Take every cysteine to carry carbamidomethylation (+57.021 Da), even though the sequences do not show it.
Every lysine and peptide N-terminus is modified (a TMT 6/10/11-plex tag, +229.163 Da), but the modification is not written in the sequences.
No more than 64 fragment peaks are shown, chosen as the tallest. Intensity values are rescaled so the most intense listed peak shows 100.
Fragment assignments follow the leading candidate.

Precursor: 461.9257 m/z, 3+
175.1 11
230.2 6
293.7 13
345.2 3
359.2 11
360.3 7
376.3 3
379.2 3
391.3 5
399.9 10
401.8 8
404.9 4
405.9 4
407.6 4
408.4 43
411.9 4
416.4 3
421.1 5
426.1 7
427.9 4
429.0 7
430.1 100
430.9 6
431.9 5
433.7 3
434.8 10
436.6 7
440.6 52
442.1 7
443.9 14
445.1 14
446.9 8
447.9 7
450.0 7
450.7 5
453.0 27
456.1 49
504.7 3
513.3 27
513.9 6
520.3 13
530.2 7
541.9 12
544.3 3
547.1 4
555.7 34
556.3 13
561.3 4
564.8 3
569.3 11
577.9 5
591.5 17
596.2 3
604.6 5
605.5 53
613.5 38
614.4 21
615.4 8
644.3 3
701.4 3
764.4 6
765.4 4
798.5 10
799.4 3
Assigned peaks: {"b2": 430.1, "b10 2+": 605.5, "b9 2+": 555.7, "y10 2+ or y5-NH3": 513.3, "b8 2+": 520.3, "b3 2+": 293.7, "y1": 175.1, "b3-NH3": 569.3, "b1": 359.2, "y8": 798.5, "y8 2+": 399.9, "y5": 530.2, "b2 isotope": 430.9, "b6 2+": 427.9, "y3": 345.2, "y6": 644.3, "y7": 701.4, "y8 isotope": 799.4}
First choice: EARPGNGQAVR
P(correct): 99%
PTMs: only the fixed ones
Mass error: -2.1 ppm
Explained intensity: 40%
Protein: Putative protein-lysine deacylase ABHD14B (Abhd14b, Q6DGG1)
Position in protein: 22-32
Measured neutral mass: 1382.755 Da
Order taken from the database: G7-Q8

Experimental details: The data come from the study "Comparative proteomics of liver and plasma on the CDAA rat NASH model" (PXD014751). The sample originates from Rattus norvegicus. Sample details: strain: Han Wistar (RjHan:WI); time: 12 weeks on diet; diet: CDAA and CSAA animals mixed in one TMT plex. The digestion used trypsin. Data were collected with CID fragmentation on Orbitrap Fusion Lumos. Fragment tolerance: 0.5 m/z.